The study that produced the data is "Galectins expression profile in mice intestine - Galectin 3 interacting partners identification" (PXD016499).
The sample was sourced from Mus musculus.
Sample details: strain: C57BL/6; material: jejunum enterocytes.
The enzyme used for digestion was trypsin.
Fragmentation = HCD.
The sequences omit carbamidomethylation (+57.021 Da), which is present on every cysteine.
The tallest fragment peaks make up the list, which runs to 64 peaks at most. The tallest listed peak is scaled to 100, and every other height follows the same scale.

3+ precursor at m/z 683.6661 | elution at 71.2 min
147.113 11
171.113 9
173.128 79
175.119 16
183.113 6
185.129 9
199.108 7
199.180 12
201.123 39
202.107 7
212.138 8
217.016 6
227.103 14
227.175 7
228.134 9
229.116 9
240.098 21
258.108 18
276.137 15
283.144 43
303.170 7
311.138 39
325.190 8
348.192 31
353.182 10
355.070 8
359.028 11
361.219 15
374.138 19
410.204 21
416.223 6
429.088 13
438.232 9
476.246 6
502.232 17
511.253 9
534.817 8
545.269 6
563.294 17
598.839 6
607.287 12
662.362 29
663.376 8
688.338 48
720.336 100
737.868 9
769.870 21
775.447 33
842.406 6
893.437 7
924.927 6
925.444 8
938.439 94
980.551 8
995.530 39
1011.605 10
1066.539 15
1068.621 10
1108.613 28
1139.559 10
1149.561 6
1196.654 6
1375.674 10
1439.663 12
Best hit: SIFYVPEM[Oxidation]KPSMFDVSR, 0.99
Chemical formula: C93H141N21O27S2; Theoretical neutral mass: 2047.9747 Da; Error: +0.9 ppm; Share of listed intensity explained: 61%; Bond coverage: 10 of 16; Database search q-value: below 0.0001; From protein: Heat shock protein 75 kDa, mitochondrial (Trap1, Q9CQN1); Position in protein: 343-359
Peak annotations: 175.119 -> y1, 361.219 -> y3, 476.246 -> y4, 938.439 -> y8, 1066.539 -> y9, 607.287 -> y10^2, 1439.663 -> y12, 720.336 -> y12^2, 769.870 -> y13^2, 201.123 -> b2, 348.192 -> b3, 511.253 -> b4, 1375.674 -> y12-CH4SO, 688.338 -> y12-CH4SO^2, 737.868 -> y13-CH4SO^2, 183.113 -> b2-H2O, 173.128 -> a2, 199.108 -> internal PE-CO, 227.103 -> internal PE, 276.137 -> internal M[Oxidation]K, 283.144 -> internal FY-CO, 311.138 -> internal FY, 374.138 -> internal PEM[Oxidation], 410.204 -> internal FYV, 502.232 -> internal PEM[Oxidation]K